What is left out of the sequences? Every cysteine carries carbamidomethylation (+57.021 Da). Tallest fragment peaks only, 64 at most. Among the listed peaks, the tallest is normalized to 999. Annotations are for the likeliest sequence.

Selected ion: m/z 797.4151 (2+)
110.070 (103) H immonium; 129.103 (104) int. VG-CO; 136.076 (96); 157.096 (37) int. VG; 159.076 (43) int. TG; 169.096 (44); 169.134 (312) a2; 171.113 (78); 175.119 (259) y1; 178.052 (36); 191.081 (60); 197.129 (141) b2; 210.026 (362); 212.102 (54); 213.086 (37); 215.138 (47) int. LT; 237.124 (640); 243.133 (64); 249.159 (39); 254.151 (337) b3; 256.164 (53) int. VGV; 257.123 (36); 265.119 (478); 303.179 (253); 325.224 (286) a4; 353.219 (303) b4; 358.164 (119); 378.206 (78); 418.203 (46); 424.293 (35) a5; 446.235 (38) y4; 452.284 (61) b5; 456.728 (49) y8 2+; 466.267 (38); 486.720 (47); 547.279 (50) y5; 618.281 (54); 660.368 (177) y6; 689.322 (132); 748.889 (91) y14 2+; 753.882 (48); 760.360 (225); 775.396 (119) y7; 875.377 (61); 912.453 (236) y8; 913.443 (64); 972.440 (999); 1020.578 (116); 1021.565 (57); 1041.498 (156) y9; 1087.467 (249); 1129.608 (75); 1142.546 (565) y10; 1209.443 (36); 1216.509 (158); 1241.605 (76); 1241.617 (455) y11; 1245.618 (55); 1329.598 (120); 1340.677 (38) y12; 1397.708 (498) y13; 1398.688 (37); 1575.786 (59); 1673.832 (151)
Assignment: PVGVVTEHDLTGVDR - 0.99
Mods: none; Elemental formula: C68H112N20O24; Theoretical neutral mass: 1592.8158 Da; Precursor error: -0.1 ppm; Intensity explained: 46%; Cleavages seen: 12 of 14; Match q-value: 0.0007; Observed mass: 1592.816 Da; Residues the ladder does not order: G12-D14

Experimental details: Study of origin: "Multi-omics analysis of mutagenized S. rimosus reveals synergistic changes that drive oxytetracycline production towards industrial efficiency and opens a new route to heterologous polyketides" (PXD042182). The sample was obtained from Streptomyces rimosus subsp. rimosus. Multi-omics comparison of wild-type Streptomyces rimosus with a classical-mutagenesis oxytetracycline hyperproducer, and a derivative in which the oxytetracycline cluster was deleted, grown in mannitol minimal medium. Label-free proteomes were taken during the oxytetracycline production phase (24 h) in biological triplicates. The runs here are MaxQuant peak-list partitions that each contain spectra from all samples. Sample conditions: material: cells. The proteins were cleaved with trypsin. Measurements were performed with Q Exactive HF as the instrument. Charge deconvolution was applied to those fragments whose charge was readable.